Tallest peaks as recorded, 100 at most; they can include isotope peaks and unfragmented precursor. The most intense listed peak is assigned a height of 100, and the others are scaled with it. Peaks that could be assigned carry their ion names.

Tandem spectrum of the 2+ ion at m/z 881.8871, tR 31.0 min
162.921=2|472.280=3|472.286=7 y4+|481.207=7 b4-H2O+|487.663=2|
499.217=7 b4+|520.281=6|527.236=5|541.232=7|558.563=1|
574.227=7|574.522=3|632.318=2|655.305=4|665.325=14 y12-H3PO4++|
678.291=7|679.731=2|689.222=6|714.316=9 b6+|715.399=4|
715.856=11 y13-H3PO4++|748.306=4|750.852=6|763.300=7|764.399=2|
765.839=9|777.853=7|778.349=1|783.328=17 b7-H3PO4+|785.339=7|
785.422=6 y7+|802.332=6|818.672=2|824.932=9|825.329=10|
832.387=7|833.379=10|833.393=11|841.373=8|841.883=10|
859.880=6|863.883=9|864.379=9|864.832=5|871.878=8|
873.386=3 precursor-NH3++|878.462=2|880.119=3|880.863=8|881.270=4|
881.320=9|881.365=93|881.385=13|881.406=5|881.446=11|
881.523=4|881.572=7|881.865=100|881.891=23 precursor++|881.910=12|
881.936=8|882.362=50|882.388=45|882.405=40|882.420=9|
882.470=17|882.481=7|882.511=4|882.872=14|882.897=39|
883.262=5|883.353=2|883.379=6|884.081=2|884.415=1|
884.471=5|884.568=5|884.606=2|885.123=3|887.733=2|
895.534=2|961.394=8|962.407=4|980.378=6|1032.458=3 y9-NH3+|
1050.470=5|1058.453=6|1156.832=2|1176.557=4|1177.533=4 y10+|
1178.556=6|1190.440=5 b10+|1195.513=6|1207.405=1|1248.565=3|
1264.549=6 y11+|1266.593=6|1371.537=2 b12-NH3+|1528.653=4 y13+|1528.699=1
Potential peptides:
* FSTYSQS[+79.9663]PPDTPSLR | 70%
* FSTYS[+79.9663]QSPPDTPSLR | 25%
The doubt is over which residue is modified.
Source protein: Rho family-interacting cell polarization regulator 1 (RIPOR1, Q6ZS17)
Species: Homo sapiens
Observed mass: 1761.760 Da

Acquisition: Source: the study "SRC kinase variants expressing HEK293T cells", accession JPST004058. Material from Homo sapiens was analysed. The sample: strain: HEK293T; material: cell lysate; extract: TiO2 phosphopeptide enrichment. The protein sample was treated with trypsin for digestion.